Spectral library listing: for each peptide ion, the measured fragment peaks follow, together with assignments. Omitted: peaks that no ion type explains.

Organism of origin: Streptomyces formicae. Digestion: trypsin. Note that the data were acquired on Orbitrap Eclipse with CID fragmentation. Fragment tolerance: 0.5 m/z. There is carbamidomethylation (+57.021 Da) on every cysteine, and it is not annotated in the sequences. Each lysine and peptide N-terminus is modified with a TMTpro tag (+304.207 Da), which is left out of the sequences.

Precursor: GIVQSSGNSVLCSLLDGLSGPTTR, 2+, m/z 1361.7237
peak 788.48 1.00 y8+
peak 1935.01 0.54 b16+
peak 1216.67 0.22 y12+ or b10-NH3+
peak 1489.76 0.22 y14+
peak 1233.69 0.22 b10+
peak 1234.68 0.19 b10+ M+1
peak 903.48 0.16 y9+
peak 702.47 0.15 b4+
peak 574.43 0.15 b3+
peak 1016.55 0.15 y10+
peak 618.35 0.13 y6+
peak 1047.61 0.12 b8+
peak 1376.70 0.12 y13+
peak 475.34 0.12 b2+
peak 1215.69 0.11 b10-H2O+
peak 1346.78 0.11 b11+
peak 1017.56 0.11 y10+ M+1
peak 904.46 0.11 y9+ M+1
peak 1134.61 0.10 b9+
peak 1347.77 0.10 b11+ M+1
peak 1506.76 0.09 b12+
peak 1819.99 0.09 b15+
peak 1135.60 0.08 b9+ M+1
peak 1918.90 0.08 b16-NH3+ M+1
peak 1689.85 0.08 b14-NH3+
peak 703.44 0.08 b4+ M+1
peak 1048.64 0.08 b8+ M+1
peak 531.33 0.07 y5+
peak 1917.94 0.07 b16-NH3+
peak 1706.89 0.07 b14+
peak 1129.66 0.07 y11+
peak 1675.86 0.06 y16+
peak 1846.90 0.06 y18+
peak 876.53 0.06 b6+
peak 1130.64 0.05 y11+ M+1
peak 1933.93 0.05 y19+
peak 619.37 0.05 y6+ M+1
peak 1593.85 0.04 b13+
peak 1588.86 0.04 y15+
peak 575.42 0.04 b3+ M+1
Match confidence: almost certain, 99%

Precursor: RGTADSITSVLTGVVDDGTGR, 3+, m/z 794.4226
peak 703.35 1.00 b11++
peak 976.46 0.87 y10+
peak 754.25 0.72 b12++
peak 875.39 0.66 y9+
peak 646.90 0.50 b10++
peak 1089.51 0.47 y11+
peak 719.25 0.35 y7+
peak 597.33 0.32 b9++
peak 977.40 0.28 y10+ M+1
peak 831.94 0.27 b14++
peak 403.26 0.27 b5++
peak 773.50 0.26 b13-H2O++
peak 996.47 0.25 b17++
peak 782.32 0.25 b13++
peak 390.16 0.23 y4+
peak 818.32 0.21 y8+
peak 505.22 0.19 y5+
peak 939.02 0.19 b16++
peak 881.41 0.16 b15++
peak 673.37 0.15 b4-NH3+
peak 876.34 0.13 y9+ M+1
peak 1005.55 0.13 b7+
peak 1104.05 0.12 b20++
Match confidence: almost certain, 99%

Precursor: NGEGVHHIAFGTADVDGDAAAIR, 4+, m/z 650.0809
peak 571.09 1.00 b14+++
peak 603.98 0.69 b15+++
peak 788.41 0.62 y8+
peak 699.81 0.36 b18+++
peak 642.36 0.30 b16+++
peak 855.89 0.30 b14++
peak 673.33 0.25 y7+
peak 723.65 0.25 b19+++
peak 747.37 0.20 b20+++
peak 789.39 0.17 y8+ M+1
peak 501.37 0.14 y5+
peak 430.30 0.13 y4+
peak 616.33 0.12 y6+
peak 771.01 0.11 b21+++
peak 359.23 0.10 y3+
peak 532.70 0.10 b13+++
peak 610.36 0.08 b9++
peak 798.37 0.06 b13++
peak 1002.47 0.05 y10+
peak 887.50 0.05 y9+
peak 905.57 0.04 b15++
peak 288.13 0.04 y2+
peak 674.36 0.04 y7+ M+1
peak 762.91 0.04 b12++
peak 712.31 0.04 b11++
Match confidence: almost certain, 99%

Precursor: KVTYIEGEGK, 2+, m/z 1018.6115
peak 1342.81 1.00 b6+
peak 1528.85 0.82 b8+
peak 694.40 0.67 y4+
peak 1299.71 0.64 y9+
peak 1200.60 0.60 y8+
peak 737.57 0.59 b1+
peak 1213.77 0.57 b5+
peak 823.45 0.44 y5+
peak 836.59 0.42 b2+
peak 1100.72 0.41 b4+
peak 936.53 0.41 y6+
peak 508.36 0.40 y2+
peak 1099.60 0.36 y7+
peak 1585.87 0.25 b9+
peak 1009.57 0.23 p-H2O++
peak 1399.81 0.16 b7+
peak 1529.82 0.12 b8+ M+1
peak 1343.73 0.12 b6+ M+1
peak 1201.57 0.10 y8+ M+1
peak 451.24 0.10 y1+
peak 1300.72 0.10 y9+ M+1
peak 1072.63 0.07 a4+
peak 1314.79 0.07 a6+
peak 637.40 0.06 y3+
peak 1185.69 0.06 a5+
peak 764.92 0.06 b8++
peak 805.36 0.06 y5-H2O+
peak 919.65 0.06 b3-H2O+
Match confidence: almost certain, 99%

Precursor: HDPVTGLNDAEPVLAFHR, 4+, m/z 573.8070
peak 420.27 1.00 y7++
peak 727.35 0.83 b11++
peak 770.36 0.68 y14++
peak 839.50 0.61 y7+
peak 377.23 0.49 b4++
peak 557.31 0.48 b2+
peak 643.43 0.36 y5+
peak 627.30 0.35 b9++
peak 662.84 0.31 b10++
peak 720.28 0.28 y13++
peak 840.50 0.26 y7+ M+1
peak 530.34 0.26 y4+
peak 825.38 0.23 b13++
peak 512.91 0.16 b7++
peak 279.15 0.15 b2++
peak 539.28 0.15 b2-H2O+
peak 558.31 0.13 b2+ M+1
peak 459.17 0.11 y3+
peak 531.29 0.11 y4+ M+1
Match confidence: almost certain, 99%